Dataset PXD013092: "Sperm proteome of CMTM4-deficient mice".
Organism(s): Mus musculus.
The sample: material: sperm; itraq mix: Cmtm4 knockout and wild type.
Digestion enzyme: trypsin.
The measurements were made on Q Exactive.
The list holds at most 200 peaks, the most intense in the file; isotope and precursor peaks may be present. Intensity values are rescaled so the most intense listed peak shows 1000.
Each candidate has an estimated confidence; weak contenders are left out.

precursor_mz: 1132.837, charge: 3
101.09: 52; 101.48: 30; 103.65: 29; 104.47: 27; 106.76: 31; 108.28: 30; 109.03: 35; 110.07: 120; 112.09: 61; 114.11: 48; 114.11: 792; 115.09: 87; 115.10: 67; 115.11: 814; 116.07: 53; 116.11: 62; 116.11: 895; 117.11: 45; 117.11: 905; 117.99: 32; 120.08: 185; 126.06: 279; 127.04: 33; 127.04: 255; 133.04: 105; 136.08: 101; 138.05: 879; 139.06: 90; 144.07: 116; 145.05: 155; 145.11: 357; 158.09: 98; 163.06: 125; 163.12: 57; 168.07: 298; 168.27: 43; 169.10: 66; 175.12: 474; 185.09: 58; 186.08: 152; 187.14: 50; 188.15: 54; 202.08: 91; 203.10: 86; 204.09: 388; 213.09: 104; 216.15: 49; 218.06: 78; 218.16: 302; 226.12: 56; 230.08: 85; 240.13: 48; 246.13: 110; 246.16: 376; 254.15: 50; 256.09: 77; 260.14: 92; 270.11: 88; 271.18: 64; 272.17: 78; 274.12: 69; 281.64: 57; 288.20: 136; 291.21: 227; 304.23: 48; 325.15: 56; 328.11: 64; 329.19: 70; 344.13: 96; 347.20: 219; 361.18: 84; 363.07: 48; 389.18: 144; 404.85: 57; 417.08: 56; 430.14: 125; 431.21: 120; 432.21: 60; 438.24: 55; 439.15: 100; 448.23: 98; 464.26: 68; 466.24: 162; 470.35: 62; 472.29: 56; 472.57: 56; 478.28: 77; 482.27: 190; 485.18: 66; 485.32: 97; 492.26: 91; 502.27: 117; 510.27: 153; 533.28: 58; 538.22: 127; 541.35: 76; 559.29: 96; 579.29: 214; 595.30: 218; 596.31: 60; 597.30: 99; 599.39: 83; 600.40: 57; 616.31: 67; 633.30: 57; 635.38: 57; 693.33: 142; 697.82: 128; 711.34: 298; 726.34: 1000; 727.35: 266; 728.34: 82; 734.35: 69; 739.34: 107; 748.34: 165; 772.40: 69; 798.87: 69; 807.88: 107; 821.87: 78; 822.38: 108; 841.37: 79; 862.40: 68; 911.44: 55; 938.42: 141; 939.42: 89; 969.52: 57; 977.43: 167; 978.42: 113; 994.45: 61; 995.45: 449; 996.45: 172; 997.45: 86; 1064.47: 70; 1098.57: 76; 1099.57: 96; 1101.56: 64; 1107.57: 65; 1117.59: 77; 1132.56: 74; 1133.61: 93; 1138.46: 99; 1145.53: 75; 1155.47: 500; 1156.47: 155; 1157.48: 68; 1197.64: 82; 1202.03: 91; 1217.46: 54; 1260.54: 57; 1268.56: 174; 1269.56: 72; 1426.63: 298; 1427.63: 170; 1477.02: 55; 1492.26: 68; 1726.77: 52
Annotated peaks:
* 175.12 = y1
* 288.20 = y2
* 448.23 = y3
* 595.30 = y4
* 726.34 = y5
* 841.37 = y6
* 938.42 = y7
* 995.45 = y8
* 1155.47 = y9
* 1268.56 = y10
* 1426.63 = y12
* 1202.03 = y20++
* 246.16 = b1
* 347.20 = b2
* 510.27 = b3
* 597.30 = b4
* 711.34 = b5
* 994.45 = b8
* 633.30 = b10++
* 697.82 = b11++
* 748.34 = b12++
* 821.87 = b13++
* 158.09 = y1-NH3
* 271.18 = y2-NH3
* 431.21 = y3-NH3
* 978.42 = y8-NH3
* 1138.46 = y9-NH3
* 329.19 = b2-H2O
* 492.26 = b3-H2O
* 579.29 = b4-H2O
* 693.33 = b5-H2O
* 862.40 = b7-NH3
* 977.43 = b8-NH3
* 739.34 = b12-H2O++
* 218.16 = a1
* 482.27 = a3
* 169.10 = int(PA)
* 185.09 = int(PD-CO)
* 202.08 = int(SN)
* 213.09 = int(PD)
* 218.06 = int(C[Carbamidomethyl]G)
* 230.08 = int(ND)
* 246.13 = int(IC[Carbamidomethyl]-CO)
* 270.11 = int(GPD)
* 274.12 = int(IC[Carbamidomethyl])
* 344.13 = int(PDM)
* 361.18 = int(FVN)
* 430.14 = int(C[Carbamidomethyl]GPD)
* 439.15 = int(MFC[Carbamidomethyl])
* 112.09 = Imm-R-NH3
* 120.08 = Imm-F
* 133.04 = Imm-C(cam)
* 136.08 = Imm-Y
* 145.11 = whole tag
* 114.11 = reporter ion
* 114.11 = reporter ion
* 115.10 = reporter ion
* 115.11 = reporter ion
* 116.11 = reporter ion
* 116.11 = reporter ion
* 117.11 = reporter ion
* 117.11 = reporter ion
* 432.21 = y3-NH3 isotope
* 596.31 = y4 isotope
* 727.35 = y5 isotope
* 822.38 = b13++ isotope
* 939.42 = y7 isotope
* 996.45 = y8 isotope
* 997.45 = y8 2nd isotope
* 1156.47 = y9 isotope
* 1157.48 = y9 2nd isotope
* 1269.56 = y10 isotope
* 1427.63 = y12 isotope
Potential peptides:
- [iTRAQ4plex]-TTYSNPADRDETFVNDGTIC[Carbamidomethyl]GPDMFC[Carbamidomethyl]LR, very high, 99%
Modifications: an iTRAQ 4-plex tag on the N-terminus, carbamidomethylation on C20 and carbamidomethylation on C26
Molecular formula: C140[13C]3H218N39[15N]O50S3
Theoretical neutral mass: 3395.4979 Da
Explained intensity: 64%
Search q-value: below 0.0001
Species: Mus musculus
Neutral mass: 3395.489 Da
Order not fixed by the main ion series: P6-D8, R9-D10, V14-D16, G17-T18